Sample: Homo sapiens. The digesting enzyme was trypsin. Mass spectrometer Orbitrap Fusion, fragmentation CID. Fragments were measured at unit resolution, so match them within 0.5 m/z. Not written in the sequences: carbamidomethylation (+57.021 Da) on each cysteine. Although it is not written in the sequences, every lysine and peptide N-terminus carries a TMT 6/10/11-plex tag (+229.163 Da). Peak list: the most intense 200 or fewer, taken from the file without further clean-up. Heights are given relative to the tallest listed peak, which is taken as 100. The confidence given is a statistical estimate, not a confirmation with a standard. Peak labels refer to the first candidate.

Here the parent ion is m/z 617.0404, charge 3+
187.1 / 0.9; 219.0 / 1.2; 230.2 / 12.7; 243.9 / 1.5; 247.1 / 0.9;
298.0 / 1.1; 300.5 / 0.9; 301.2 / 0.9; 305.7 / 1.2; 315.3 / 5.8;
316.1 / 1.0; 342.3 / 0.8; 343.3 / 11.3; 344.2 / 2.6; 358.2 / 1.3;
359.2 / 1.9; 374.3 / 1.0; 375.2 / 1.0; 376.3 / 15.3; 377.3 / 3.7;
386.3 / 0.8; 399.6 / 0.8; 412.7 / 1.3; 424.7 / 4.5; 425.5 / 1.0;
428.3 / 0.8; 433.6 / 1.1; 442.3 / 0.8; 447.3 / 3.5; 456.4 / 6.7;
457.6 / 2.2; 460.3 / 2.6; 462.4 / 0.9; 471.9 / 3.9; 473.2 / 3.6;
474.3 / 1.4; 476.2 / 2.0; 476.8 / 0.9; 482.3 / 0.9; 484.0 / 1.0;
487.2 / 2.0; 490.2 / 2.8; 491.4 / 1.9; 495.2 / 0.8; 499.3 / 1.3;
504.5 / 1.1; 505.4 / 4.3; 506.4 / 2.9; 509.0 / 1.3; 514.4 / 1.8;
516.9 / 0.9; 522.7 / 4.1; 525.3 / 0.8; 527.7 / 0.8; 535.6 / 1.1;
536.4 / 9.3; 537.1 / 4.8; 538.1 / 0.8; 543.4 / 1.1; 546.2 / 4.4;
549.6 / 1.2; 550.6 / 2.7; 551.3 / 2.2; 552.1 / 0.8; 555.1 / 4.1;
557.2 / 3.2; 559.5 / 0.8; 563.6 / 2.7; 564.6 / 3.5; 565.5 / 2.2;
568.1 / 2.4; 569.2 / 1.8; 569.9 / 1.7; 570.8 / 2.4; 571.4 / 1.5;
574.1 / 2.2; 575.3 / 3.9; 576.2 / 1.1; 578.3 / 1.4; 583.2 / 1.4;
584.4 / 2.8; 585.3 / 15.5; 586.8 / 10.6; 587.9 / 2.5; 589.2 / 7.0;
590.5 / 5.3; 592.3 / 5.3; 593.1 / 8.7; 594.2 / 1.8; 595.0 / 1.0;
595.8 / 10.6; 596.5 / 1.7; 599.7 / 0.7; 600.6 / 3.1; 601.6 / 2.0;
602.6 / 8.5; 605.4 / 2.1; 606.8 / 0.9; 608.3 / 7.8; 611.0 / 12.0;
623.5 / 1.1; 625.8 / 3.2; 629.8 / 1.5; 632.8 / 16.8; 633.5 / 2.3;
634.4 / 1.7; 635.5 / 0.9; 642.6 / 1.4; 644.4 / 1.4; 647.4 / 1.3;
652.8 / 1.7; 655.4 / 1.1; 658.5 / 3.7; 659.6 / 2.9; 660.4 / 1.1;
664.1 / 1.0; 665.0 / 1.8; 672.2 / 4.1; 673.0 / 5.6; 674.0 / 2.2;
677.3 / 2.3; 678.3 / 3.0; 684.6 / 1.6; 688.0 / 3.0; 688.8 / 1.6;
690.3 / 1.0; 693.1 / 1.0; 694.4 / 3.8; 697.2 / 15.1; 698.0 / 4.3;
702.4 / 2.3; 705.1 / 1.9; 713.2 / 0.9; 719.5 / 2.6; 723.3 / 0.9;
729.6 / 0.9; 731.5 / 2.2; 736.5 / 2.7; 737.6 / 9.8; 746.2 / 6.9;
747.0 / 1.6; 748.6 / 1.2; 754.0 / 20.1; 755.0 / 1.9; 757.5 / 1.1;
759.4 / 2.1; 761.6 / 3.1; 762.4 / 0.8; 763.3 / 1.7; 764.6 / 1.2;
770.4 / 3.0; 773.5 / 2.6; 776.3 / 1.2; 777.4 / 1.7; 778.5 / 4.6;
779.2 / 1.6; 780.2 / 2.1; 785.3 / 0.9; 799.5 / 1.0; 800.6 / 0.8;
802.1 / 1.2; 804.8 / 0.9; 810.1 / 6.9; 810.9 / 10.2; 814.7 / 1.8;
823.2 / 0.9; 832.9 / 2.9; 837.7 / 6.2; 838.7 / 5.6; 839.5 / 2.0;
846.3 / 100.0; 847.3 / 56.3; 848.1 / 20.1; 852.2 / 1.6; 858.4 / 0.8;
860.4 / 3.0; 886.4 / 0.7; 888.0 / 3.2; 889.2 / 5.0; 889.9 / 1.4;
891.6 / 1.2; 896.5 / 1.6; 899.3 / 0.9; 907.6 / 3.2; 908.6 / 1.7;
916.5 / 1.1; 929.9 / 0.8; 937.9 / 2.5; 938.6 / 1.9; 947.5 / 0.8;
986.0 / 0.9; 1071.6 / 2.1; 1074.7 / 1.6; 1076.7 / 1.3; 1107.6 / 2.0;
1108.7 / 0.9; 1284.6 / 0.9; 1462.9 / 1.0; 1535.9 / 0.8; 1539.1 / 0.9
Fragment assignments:
376.3 y1 +K
505.4 y2 +E
778.5 y4 +CL
907.6 y5 +E
632.8 y6^2 +K
697.2 y7^2 +E
754.0 y8^2 +I
343.3 b1 +L
456.4 b2 +I
585.3 b3 +E
471.9 b4^2 +K
1071.6 b5 +E
536.4 b5^2
673.0 b7^2 +CL
737.6 b8^2 +E
315.3 a1
611.0 p-18^3
377.3 y1 isotope
908.6 y5 isotope
ID: LIEKECLEK (prob. 99%)
Chemical formula: C74[13C]12H148N15[15N]3O23S | Theoretical neutral mass: 1848.0999 Da | Explained intensity: 22% | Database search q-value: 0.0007 | Taxon: Homo sapiens | Measured neutral mass: 1848.099 Da | Residues the ladder does not order: C6-L7